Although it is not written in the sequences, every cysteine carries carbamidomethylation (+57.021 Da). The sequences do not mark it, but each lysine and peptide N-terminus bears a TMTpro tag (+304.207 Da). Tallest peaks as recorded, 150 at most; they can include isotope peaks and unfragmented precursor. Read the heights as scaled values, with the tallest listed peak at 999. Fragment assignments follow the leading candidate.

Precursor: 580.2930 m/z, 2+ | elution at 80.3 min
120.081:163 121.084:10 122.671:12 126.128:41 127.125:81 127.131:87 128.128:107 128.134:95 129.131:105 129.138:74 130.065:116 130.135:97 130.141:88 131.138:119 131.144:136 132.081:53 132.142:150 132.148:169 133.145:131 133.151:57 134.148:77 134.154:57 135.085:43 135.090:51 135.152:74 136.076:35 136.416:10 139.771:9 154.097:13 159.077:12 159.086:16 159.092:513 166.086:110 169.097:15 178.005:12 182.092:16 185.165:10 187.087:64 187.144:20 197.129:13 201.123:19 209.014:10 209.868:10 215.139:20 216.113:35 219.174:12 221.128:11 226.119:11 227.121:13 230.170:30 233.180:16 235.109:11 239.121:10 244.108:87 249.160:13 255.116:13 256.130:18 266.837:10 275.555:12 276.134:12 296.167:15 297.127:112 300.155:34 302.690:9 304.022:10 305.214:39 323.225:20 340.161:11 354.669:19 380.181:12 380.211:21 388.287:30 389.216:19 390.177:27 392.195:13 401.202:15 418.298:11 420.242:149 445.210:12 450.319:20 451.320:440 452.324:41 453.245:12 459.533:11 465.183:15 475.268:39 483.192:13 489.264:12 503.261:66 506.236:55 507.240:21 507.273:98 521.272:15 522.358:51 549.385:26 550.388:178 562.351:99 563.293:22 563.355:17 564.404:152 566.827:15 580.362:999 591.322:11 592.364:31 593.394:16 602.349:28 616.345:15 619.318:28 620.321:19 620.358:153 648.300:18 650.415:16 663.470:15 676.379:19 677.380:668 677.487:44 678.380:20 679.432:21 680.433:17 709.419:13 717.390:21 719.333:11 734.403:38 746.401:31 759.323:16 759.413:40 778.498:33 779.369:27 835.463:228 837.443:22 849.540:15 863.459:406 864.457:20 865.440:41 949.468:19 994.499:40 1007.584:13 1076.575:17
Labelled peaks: 166.086 y1 | 297.127 y2 | 420.242 b1 | 507.273 b2 | 620.358 b3 | 677.380 b4 | 863.459 b5 | 994.499 b6 | 489.264 b2-H2O | 602.349 b3-H2O | 592.364 a3 | 835.463 a5 | 201.123 int. SL | 216.113 int. GW-CO | 244.108 int. GW | 120.081 immonium F | 159.092 immonium W | 305.214 tag ion | 126.128 reporter | 127.125 reporter | 127.131 reporter | 128.128 reporter | 128.134 reporter | 129.131 reporter | 129.138 reporter | 130.135 reporter | 130.141 reporter | 131.138 reporter | 131.144 reporter | 132.142 reporter | 132.148 reporter | 133.145 reporter | 133.151 reporter | 134.148 reporter | 134.154 reporter | 135.152 reporter | 121.084 immonium F iso1 | 678.380 b4 iso1 | 864.457 b5 iso1
Proposed peptide: DSLGWMF, 0.50 or DSIGWMF, 0.50

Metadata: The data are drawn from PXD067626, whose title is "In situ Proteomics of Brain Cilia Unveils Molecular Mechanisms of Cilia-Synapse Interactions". Sampled organism(s): Mus musculus. Sample details: extract: streptavidin-enriched biotinylated proteins; fraction: fraction 7. Digest: trypsin. Fragmentation | HCD.